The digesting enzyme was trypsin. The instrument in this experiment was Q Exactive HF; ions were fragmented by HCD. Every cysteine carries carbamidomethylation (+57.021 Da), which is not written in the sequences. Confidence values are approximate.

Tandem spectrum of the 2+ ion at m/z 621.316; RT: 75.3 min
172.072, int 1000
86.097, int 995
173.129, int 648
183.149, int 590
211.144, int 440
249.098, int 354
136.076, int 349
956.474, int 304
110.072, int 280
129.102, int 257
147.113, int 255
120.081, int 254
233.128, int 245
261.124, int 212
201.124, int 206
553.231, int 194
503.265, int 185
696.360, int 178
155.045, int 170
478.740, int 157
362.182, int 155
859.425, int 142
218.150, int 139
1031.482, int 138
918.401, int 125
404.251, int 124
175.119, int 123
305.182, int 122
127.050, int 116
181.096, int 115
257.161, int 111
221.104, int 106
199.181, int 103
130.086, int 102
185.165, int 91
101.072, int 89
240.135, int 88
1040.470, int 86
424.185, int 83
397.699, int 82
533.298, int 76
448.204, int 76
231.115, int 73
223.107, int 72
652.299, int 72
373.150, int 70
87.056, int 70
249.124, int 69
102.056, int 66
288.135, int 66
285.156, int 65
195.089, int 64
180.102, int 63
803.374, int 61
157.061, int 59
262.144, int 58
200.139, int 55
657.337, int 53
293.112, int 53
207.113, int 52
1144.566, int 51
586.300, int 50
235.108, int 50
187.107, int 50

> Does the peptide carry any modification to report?
No reportable modification.

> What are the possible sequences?
PLIDANDGPMAK 0.98

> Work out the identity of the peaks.
147.113: y1; 218.150: y2; 503.265: y5; 803.374: y8; 918.401: y9; 1031.482: y10; 1144.566: y11; 211.144: b2; 129.102: y1-H2O; 130.086: y1-NH3; 200.139: y2-H2O; 201.124: y2-NH3; 183.149: a2; 86.097: Imm-L/I; 87.056: Imm-N
Looks chimeric with: GNIPYYEVSAK, 2+, precursor 620.81. Ions: 172.072: b2; 285.156: b3; 305.182: y3; 404.251: y4; 696.360: y6; 859.425: y7; 956.474: y8